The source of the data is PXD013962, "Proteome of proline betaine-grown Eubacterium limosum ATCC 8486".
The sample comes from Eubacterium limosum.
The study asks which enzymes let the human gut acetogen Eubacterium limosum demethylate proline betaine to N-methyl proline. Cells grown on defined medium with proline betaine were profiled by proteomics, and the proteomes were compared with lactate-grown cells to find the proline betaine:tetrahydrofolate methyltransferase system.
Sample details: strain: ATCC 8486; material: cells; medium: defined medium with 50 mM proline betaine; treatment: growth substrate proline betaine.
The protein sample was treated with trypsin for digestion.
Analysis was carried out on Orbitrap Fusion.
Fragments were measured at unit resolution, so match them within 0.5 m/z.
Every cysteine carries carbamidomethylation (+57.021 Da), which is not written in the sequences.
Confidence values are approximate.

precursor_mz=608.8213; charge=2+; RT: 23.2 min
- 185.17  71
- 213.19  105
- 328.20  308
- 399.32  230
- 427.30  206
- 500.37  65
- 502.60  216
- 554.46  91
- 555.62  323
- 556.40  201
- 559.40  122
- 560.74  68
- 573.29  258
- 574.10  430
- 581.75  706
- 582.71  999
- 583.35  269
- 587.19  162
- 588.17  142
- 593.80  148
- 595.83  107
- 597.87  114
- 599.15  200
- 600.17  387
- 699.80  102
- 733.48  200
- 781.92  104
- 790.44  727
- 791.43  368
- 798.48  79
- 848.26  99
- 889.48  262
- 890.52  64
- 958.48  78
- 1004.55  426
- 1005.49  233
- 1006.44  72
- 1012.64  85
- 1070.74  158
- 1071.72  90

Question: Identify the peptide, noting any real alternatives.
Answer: VLDVGCGGGAALK, probability 99%

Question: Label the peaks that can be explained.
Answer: [(185.17, "a2"), (213.19, "b2"), (328.20, "b3"), (399.32, "a4"), (427.30, "b4"), (559.40, "y12^2"), (573.29, "y7"), (600.17, "precursor-H2O^2"), (733.48, "y8"), (790.44, "y9"), (791.43, "y9 M+1"), (798.48, "b9-NH3"), (889.48, "y10"), (890.52, "y10 M+1"), (1004.55, "y11"), (1005.49, "y11 M+1")]